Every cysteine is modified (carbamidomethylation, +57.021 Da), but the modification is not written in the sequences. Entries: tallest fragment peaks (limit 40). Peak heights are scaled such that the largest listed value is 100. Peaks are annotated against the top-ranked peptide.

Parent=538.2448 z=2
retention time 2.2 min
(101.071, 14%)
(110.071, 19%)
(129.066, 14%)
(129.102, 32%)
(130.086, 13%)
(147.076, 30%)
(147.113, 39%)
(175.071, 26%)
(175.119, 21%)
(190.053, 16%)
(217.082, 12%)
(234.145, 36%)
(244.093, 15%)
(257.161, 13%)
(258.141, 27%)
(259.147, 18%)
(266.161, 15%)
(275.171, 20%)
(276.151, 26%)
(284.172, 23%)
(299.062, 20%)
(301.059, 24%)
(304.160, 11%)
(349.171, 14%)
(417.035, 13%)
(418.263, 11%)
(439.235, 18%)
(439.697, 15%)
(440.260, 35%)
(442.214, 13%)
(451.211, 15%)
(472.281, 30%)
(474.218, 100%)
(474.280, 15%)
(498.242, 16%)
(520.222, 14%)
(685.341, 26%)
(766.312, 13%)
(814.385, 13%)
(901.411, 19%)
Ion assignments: 147.113 y1 +K; 284.172 y2 +H; 685.341 y5 +YTH; 814.385 y6 +E; 901.411 y7 +S; 451.211 y7²⁺; 175.071 b2 +SS; 129.102 y1-H2O; 130.086 y1-NH3; 266.161 y2-H2O; 244.093 b3-H2O; 147.076 a2; 110.071 imm(H)
Peptide call: SSSEYTHHK (confident)
Theoretical neutral mass: 1074.4730 Da | Precursor error: +1.9 ppm | Bonds covered: 5 of 8 | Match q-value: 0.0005 | Order not fixed by the main ion series: Y5-H7

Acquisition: The study covers Homo sapiens and Mus musculus. Conditions of this sample: material: pancreatic islets. Digestion was done with trypsin. Tandem mass spectra were obtained on Q Exactive by means of HCD fragmentation.